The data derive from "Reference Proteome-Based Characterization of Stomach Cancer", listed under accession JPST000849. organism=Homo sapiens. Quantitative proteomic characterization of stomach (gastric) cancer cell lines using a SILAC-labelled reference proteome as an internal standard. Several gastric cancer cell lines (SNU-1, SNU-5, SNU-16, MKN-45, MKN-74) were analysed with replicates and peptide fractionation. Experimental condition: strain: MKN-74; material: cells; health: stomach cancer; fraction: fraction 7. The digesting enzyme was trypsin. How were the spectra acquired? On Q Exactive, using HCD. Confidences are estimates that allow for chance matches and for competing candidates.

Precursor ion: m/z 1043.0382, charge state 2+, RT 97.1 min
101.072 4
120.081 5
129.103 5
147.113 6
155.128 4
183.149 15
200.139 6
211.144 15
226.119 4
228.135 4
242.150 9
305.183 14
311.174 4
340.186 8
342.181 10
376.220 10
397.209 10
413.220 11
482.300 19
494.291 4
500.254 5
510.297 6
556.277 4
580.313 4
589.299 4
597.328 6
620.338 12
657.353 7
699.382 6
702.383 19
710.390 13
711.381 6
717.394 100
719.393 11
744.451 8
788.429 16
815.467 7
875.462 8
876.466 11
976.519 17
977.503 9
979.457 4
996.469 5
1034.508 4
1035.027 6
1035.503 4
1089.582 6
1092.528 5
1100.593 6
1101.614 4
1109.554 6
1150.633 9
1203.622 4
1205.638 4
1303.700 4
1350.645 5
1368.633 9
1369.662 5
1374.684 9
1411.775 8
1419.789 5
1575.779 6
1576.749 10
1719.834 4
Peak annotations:
147.11 → y1 +K
305.18 → y3 +SA
376.22 → y4 +A
620.34 → y6 +PF
717.39 → y7 +P
788.43 → y8 +A
875.46 → y9 +S
976.52 → y10 +T
1089.58 → y11 +I
1203.62 → y12 +N
1374.68 → y14 +GN
1575.78 → y16 +SN
211.14 → b2 +PL
340.19 → b3 +E
397.21 → b4 +G
510.30 → b5 +L
597.33 → b6 +S
711.38 → b7 +N
996.47 → b10 +GNN
1109.55 → b11 +I
129.10 → y1-H2O
200.14 → y2-H2O
699.38 → y7-H2O
979.46 → b10-NH3
1092.53 → b11-NH3
1350.65 → b14-H2O
183.15 → a2
482.30 → a5
1034.51 → precursor-NH3++
228.14 → int(NI)
342.18 → int(NNI)
413.22 → int(APPF)
500.25 → int(PPFAS)
120.08 → immonium F
Proposed sequence: PLEGLSNGNNITSAPPFASAK [confident]
Formula: C91H145N25O31
Mass error: +3.8 ppm
Backbone bonds with an ion: 16 of 20
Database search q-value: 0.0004